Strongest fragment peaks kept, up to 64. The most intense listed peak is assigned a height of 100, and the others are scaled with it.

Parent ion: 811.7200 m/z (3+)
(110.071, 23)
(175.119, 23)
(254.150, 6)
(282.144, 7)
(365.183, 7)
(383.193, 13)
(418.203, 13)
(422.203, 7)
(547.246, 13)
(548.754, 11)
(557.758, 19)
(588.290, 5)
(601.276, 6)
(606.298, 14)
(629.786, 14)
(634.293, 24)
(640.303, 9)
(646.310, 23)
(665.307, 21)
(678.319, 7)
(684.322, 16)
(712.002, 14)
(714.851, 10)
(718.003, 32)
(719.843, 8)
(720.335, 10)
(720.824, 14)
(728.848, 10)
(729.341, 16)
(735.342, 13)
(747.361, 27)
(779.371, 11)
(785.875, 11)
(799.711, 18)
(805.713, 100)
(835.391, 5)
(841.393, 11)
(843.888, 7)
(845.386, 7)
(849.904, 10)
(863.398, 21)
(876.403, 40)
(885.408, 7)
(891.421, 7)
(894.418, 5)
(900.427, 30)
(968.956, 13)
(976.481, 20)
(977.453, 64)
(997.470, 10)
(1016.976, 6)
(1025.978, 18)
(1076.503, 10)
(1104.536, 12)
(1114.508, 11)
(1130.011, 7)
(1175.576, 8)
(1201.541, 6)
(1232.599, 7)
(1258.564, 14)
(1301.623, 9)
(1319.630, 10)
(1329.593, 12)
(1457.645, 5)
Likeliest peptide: [-17.0265]-QAVTGGHTQIQAGSHTETVEQDR - 0.99
Modifications: cyclisation to pyroglutamate on the N-terminus
Elemental formula: C99H157N33O39
Error: +2.7 ppm
Share of listed intensity explained: 90%
Backbone bonds with an ion: 19 of 22
Source protein: Cornulin (CRNN, Q9UBG3)
Location: 340-362
Order not fixed by the main ion series: Q1-V3, Q21-D22
Explained peaks: 805.713 (p-18(3+)), 977.453 (y8), 876.403 (y7), 718.003 (y20(3+)), 900.427 (y16(2+)), 747.361 (y6), 634.293 (b7), 646.310 (y5), 175.119 (y1), 110.071 (imm. H), 665.307 (y12(2+)), 863.398 (b9), 976.481 (b10), 557.758 (y9(2+)), 1025.978 (y19(2+)), 606.298 (a7), 720.824 (y13-17(2+)), 629.786 (y11(2+)), 1258.564 (y11), 418.203 (y3), 735.342 (b8), 968.956 (y17(2+)), 547.246 (y4), 383.193 (b4), 1104.536 (b11), 1329.593 (y12), 548.754 (y9-18(2+)), 1114.508 (y9), 785.875 (y14(2+)), 841.393 (y15-17(2+)), 779.371 (b16(2+)), 849.904 (y15(2+)), 1076.503 (y20(2+)), 728.848 (b15(2+)), 720.335 (b15-17(2+)), 1319.630 (b14), 997.470 (y18(2+)), 1301.623 (b14-18), 1175.576 (b12), 719.843 (b15-18(2+)), 422.203 (b5-18), 845.386 (b9-18), 1232.599 (b13), 282.144 (b3), 1130.011 (b22(2+)), 891.421 (y16-18(2+)), 885.408 (b18-18(2+)), 843.888 (b17(2+)), 365.183 (b4-18), 254.150 (a3), 1201.541 (y10), 601.276 (y10(2+)), 1016.976 (y19-18(2+)), 588.290 (b12(2+)), 894.418 (b18(2+)), 1457.645 (y13)

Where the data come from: The sample was obtained from Homo sapiens. Fragmentation by HCD.